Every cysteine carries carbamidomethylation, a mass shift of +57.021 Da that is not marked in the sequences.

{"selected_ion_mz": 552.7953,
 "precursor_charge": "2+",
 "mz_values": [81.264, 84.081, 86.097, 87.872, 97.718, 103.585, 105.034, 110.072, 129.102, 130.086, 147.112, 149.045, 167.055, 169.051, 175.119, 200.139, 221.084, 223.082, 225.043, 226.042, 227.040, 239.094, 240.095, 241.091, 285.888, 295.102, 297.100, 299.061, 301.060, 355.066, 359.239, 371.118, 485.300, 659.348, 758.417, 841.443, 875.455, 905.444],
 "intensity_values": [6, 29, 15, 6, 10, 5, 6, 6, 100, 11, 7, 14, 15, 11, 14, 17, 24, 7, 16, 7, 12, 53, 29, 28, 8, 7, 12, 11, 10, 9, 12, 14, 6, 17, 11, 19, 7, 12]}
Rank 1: AKM(+15.99)VNADLAR (99%)
Modified residues: oxidation on M3
Formula: C45H81N15O15S
Monoisotopic mass: 1103.5757 Da
Explained intensity: 24%
Backbone bonds with an ion: 5 of 9
Measured neutral mass: 1103.576 Da
Order taken from the database: A1-K2, N5-D7, L8-A9
What each peak is:
m/z 84.081: immonium K-17
m/z 86.097: immonium L/I
m/z 175.119: y1
m/z 200.139: b2
m/z 359.239: y3
m/z 659.348: y6
m/z 758.417: y7
m/z 841.443: y8-64
m/z 905.444: y8

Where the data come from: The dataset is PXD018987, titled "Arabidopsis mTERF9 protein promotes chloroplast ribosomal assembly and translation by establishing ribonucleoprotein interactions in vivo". Sample organism: Arabidopsis thaliana. Recorded on Q Exactive.